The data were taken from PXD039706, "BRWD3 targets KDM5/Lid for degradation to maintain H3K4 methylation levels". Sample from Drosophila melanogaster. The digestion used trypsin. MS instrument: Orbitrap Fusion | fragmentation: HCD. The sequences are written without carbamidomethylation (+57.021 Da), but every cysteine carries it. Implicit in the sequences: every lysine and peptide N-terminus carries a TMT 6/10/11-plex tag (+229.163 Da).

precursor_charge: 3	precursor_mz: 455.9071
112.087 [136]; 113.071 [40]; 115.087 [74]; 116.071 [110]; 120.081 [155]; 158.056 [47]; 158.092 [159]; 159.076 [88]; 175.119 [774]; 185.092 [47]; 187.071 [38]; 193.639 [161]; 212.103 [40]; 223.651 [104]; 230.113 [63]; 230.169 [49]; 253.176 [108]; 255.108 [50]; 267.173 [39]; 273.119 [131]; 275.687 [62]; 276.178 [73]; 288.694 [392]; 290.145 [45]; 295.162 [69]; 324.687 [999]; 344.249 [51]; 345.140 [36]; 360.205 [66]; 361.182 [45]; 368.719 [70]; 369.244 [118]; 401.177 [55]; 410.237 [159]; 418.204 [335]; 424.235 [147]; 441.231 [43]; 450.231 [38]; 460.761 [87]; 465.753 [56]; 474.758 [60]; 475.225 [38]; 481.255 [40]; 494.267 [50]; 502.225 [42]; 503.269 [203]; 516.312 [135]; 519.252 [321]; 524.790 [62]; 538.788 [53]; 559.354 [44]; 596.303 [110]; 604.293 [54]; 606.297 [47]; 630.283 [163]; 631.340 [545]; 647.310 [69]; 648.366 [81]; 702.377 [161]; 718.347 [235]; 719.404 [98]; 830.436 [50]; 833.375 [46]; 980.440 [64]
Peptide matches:
  RFDAQTGADR - 0.99
Calculated mass: 1364.7000 Da; Precursor mass error: -0.4 ppm; Share of listed intensity explained: 76%
Assigned peaks: y1 at 175.119; y2 at 290.145; y3 at 361.182; y4 at 418.204; y5 at 519.252; y6 at 647.310; y7 at 718.347; y8 at 833.375; y9 at 980.440; b1²⁺ at 193.639; b2²⁺ at 267.173; b3 at 648.366; b3²⁺ at 324.687; b4 at 719.404; b4²⁺ at 360.205; b5²⁺ at 424.235; b6²⁺ at 474.758; b7²⁺ at 503.269; b8²⁺ at 538.788; b9²⁺ at 596.303; y1-NH3 at 158.092; y2-NH3 at 273.119; y4-NH3 at 401.177; y5-NH3 at 502.225; y6-NH3 at 630.283; b2-NH3 at 516.312; b3-NH3 at 631.340; b4-NH3 at 702.377; b5-NH3 at 830.436; b6-H2O²⁺ at 465.753; b7-H2O²⁺ at 494.267; precursor-NH3³⁺ at 450.231; internal TG at 159.076; internal DA at 187.071; internal QT-H2O at 212.103; internal QT at 230.113; internal TGAD at 345.140; imm. R-NH3 at 112.087; imm. F at 120.081; tag ion at 230.169